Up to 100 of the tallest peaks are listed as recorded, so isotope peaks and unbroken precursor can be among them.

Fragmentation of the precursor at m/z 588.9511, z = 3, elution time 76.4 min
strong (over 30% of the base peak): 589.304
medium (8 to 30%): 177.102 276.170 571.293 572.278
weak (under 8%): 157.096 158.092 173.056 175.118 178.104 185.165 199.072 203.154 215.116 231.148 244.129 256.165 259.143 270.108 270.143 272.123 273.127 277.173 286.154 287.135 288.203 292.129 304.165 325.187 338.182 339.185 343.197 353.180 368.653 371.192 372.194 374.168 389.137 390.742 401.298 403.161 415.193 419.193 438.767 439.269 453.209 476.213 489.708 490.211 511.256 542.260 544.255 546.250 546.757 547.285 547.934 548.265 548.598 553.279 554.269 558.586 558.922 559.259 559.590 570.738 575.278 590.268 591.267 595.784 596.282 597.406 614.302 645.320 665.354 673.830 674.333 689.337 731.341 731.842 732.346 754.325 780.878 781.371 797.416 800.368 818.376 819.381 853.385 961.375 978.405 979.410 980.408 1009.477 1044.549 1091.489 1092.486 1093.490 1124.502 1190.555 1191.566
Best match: [+57.0215]-FVDGVVIC[+57.0215]EVHDYR (confidence 85%)
Mods: carbamidomethylation on the N-terminus and carbamidomethylation on C8
Molecular formula: C78H117N21O24S
Precursor mass error: +0.8 ppm
Bond coverage: 12 of 13
Neutral mass: 1763.831 Da
Residues whose order the peaks leave open: V10-H11
Ions assigned: a_1 at 177.102, a_2 at 276.170, y_7 at 978.405, y_2 at 338.182, y_12^2+ at 731.341, int(VDG) at 272.123, y_8 at 1091.489, y_9^2+ at 595.784, int(VDGV) at 371.192, y_12^2+ isotope at 731.842, y_9 at 1190.555, y_6 at 818.376, y_7 isotope at 979.410, y_8^2+ at 546.250, y_1 at 175.118, y_8 isotope at 1092.486, y_5 at 689.337, y_9^2+ isotope at 596.282, y_13^2+ at 780.878, y_7^2+ at 489.708, b_2 at 304.165, y_11^2+ at 673.830, y_11^2+ isotope at 674.333, y_3 at 453.209, a_2 isotope at 277.173, b_5 at 575.278, y_9 isotope at 1191.566, y_12^2+ 2nd isotope at 732.346, a_1 isotope at 178.104, y_10^2+ at 645.320, y_6 isotope at 819.381, b_3 at 419.193, y_2 isotope at 339.185, int(VDGV) isotope at 372.194, y_8 2nd isotope at 1093.490, b_2-H2O at 286.154, y_8^2+ isotope at 546.757, y_7 2nd isotope at 980.408, int(VDG) isotope at 273.127, y_7^2+ isotope at 490.211, y_1-NH3 at 158.092, a_5 at 547.285, y_7-NH3 at 961.375, int(GVV) at 256.165, b_4 at 476.213, int(DG) at 173.056, y_6-H2O at 800.368, int(IC[+57.0215]E) at 403.161, int(GV) at 157.096

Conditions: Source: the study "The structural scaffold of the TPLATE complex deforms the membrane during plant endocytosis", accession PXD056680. This one is from Arabidopsis thaliana. Proteins were cut into peptides with trypsin.